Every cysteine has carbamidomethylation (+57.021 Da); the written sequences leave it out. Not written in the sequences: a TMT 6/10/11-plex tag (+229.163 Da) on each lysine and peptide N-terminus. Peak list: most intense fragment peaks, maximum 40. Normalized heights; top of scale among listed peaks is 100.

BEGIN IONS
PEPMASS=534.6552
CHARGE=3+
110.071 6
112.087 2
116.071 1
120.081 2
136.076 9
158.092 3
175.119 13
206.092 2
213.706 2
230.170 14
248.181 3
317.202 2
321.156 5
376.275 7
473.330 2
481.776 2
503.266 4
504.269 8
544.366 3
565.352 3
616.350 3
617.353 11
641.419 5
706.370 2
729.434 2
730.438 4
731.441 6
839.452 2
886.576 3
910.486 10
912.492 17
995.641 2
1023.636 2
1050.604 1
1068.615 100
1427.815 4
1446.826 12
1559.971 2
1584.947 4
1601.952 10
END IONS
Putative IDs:
  GNASFVRPPAK (confidence 0.90)
Elemental formula: C67[13C]8H122N18[15N]2O18
Monoisotopic mass: 1600.9455 Da
Precursor mass error: -1.1 ppm
Protein: Protein mono-ADP-ribosyltransferase PARP12 (PARP12, Q9H0J9)
Location: 630-640
Species: Homo sapiens
Marked peaks:
imm. R-NH3	112.09
imm. F	120.08
intact tag	230.17
y1	376.28
y3	544.37
y4	641.42
b5	706.37
parent	1601.95

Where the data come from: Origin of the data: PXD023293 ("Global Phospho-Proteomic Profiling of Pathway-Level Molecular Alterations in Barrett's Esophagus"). The sample derives from Homo sapiens. The sample: material: esophageal biopsy; multiplexed: Barrett's esophagus, paired adjacent normal and non-Barrett's control biopsies. Cleavage enzyme: trypsin. MS instrument: Q Exactive HF-X. Peaks come from MaxQuant's processed lists, in which most multiply charged fragments are given as 1+.